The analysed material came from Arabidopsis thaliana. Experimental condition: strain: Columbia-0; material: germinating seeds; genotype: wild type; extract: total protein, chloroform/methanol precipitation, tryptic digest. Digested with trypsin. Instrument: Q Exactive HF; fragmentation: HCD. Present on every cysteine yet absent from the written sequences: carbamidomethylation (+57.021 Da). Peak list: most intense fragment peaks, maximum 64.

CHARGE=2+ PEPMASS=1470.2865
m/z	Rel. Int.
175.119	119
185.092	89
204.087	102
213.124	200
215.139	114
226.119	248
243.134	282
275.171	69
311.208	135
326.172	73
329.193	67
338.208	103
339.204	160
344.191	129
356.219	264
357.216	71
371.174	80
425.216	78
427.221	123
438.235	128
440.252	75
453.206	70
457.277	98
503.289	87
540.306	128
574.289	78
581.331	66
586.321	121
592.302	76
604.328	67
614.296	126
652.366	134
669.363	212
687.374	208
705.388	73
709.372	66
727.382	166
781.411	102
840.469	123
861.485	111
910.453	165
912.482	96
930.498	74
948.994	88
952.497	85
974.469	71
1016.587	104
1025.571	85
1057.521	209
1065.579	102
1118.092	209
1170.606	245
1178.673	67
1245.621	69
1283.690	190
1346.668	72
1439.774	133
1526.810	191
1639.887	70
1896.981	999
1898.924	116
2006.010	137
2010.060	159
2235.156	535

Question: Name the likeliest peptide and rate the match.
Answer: ELLFTTPGALPCLSGVILFEETLYQK
Est. probability: 99%

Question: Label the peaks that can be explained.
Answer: 215.14 a2, 226.12 int(PGA), 243.13 b2, 275.17 y2, 338.21 b3-H2O, 339.20 int(PGAL), 356.22 b3, 357.22 int(LSGV), 371.17 int(LPC), 438.24 y3, 503.29 b4, 586.32 b5-H2O, 604.33 b5, 614.30 int(PCLSGV), 652.37 y5, 687.37 b6-H2O, 705.39 b6, 781.41 y6, 910.45 y7, 912.48 b9-H2O, 930.50 b9, 948.99 y16 2+, 1025.57 b10-H2O, 1057.52 y8, 1118.09 y20 2+, 1170.61 y9, 1283.69 y10, 1439.77 y12, 1526.81 y13, 1639.89 y14, 1896.98 y16, 2010.06 y17, 2235.16 y20

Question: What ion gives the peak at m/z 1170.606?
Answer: The peak at m/z 1170.606 comes from y9, that is, the last 9 residues (LFEETLYQK), charge 1+.

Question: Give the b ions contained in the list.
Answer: b2, b3, b4, b5, b6 and b9.